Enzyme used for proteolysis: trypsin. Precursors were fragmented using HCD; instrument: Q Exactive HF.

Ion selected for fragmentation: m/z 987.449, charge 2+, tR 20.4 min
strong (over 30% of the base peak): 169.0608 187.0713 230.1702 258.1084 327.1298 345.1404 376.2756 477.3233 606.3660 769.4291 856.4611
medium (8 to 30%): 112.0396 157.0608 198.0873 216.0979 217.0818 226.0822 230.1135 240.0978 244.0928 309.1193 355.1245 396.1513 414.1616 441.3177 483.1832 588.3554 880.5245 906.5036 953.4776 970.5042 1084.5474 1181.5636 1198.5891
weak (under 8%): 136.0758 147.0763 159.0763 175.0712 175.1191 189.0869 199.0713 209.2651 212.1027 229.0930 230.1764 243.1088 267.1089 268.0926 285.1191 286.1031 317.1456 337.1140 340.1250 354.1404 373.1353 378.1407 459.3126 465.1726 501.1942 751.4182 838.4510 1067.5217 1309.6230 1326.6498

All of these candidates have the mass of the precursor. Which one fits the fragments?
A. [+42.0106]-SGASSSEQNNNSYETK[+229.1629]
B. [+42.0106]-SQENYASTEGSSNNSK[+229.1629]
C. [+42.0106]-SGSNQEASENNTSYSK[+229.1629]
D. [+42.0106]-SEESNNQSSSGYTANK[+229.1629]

Option A.

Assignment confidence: 0.99
What each peak is: 477.3233: y2, 258.1084: b3, 169.0608: b2-H2O, 376.2756: y1, 606.3660: y3, 769.4291: y4, 856.4611: y5, 230.1702: tag ion, 327.1298: b4-H2O, 345.1404: b4, 187.0713: b2, 230.1135: a3, 970.5042: y6, 198.0873: internal-GAS-H2O, 240.0978: b3-H2O, 588.3554: y3-H2O, 414.1616: b5-H2O, 1084.5474: y7, 1198.5891: y8, 157.0608: internal-SS-H2O, 216.0979: internal-GAS, 953.4776: y6-NH3, 1181.5636: y8-NH3, 217.0818: internal-SE, 199.0713: internal-SE-H2O, 317.1456: a4, 838.4510: y5-H2O, 501.1942: b6-H2O, 229.0930: internal-NN, 159.0763: a2, 1326.6498: y9, 1309.6230: y9-NH3, 243.1088: internal-QN, 1067.5217: y7-NH3, 175.0712: internal-SS, 751.4182: y4-H2O, 147.0763: internal-SS-CO, 189.0869: internal-SE-CO, 136.0758: immonium Y, 459.3126: y2-H2O